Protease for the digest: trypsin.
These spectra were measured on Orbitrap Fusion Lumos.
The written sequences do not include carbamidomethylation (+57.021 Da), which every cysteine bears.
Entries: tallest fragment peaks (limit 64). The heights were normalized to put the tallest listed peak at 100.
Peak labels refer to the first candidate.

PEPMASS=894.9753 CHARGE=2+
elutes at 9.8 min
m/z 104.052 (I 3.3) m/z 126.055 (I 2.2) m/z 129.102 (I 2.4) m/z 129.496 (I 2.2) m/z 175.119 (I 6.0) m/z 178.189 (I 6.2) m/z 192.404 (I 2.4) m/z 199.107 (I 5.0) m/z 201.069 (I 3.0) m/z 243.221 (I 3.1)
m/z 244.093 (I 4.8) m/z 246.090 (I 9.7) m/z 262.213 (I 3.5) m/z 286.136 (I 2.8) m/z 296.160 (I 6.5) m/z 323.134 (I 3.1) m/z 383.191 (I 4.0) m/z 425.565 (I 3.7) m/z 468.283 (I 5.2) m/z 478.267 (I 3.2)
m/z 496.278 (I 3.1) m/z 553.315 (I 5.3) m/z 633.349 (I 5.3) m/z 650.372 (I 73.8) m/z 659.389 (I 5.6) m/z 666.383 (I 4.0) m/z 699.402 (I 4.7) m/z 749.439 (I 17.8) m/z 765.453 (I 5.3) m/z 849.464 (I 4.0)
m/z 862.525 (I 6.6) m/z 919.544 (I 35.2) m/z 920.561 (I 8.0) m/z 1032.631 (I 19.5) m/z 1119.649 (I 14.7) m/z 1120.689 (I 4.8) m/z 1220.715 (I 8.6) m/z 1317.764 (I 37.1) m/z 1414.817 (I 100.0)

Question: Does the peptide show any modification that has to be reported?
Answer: No modifications to list.

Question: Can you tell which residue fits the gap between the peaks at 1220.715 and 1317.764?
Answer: The peaks are 97.049 apart, matching proline (P) with residue mass 97.053.

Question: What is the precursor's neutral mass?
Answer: It is 1787.936 Da, since (m/z − 1.00728) × 2 gives that value.

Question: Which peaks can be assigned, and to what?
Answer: 175.119 = y_1 +R, 553.315 = y_4 +HQI, 650.372 = y_5 +P, 749.439 = y_6 +V, 862.525 = y_7 +L, 919.544 = y_8 +G, 1032.631 = y_9 +L, 1220.715 = y_11 +TS, 1317.764 = y_12 +P, 659.389 = y_12++, 1414.817 = y_13 +P, 246.090 = b_2 +MN, 633.349 = y_5-NH3, 699.402 = y_13-NH3++, 199.107 = int(PT), 244.093 = int(NE), 296.160 = int(PPT), 383.191 = int(PPTS), 496.278 = int(PPTSL), 104.052 = imm M

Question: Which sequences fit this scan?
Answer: MNEPPTSLGLVPHQIR
ID confidence: secure, 99%